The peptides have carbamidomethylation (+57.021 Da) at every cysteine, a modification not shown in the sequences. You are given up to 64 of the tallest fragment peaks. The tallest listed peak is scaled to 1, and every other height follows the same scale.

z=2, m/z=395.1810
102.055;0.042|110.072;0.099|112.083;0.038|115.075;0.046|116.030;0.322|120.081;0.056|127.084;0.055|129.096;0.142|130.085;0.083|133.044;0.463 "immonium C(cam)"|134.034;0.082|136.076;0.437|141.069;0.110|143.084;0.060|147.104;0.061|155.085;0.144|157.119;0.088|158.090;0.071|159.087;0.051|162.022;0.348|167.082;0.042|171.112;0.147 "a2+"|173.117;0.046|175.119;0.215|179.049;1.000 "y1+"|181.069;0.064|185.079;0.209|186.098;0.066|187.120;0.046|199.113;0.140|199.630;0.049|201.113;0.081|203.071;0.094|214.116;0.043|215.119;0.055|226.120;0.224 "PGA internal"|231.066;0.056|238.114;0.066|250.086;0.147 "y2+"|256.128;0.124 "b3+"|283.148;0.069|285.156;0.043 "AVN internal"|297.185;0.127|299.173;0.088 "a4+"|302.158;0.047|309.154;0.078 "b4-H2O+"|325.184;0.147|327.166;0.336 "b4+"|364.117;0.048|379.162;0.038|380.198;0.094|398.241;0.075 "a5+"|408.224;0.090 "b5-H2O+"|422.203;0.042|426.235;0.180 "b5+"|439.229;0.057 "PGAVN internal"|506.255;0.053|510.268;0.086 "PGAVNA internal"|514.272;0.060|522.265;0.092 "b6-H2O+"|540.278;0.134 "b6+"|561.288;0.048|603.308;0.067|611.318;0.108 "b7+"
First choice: TPGAVNAC - firm
Molecular formula: C31H52N10O12S
Precursor mass error: -1.6 ppm
Bonds covered: 5 of 7
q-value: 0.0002
Cleavage: one end was not made by the enzyme
Stretches of unproven order: T1-G3

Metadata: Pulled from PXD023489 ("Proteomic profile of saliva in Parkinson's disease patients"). This one is from Homo sapiens. The study asks whether the salivary proteome differs between Parkinson's disease patients and age- and sex-matched healthy controls, as a potential source of biomarkers. Saliva from 24 patients and 15 controls was analysed by label-free LC-MS/MS, and upstream regulators were predicted. The sample: material: saliva. Protease used: trypsin. The spectra were recorded on Q Exactive.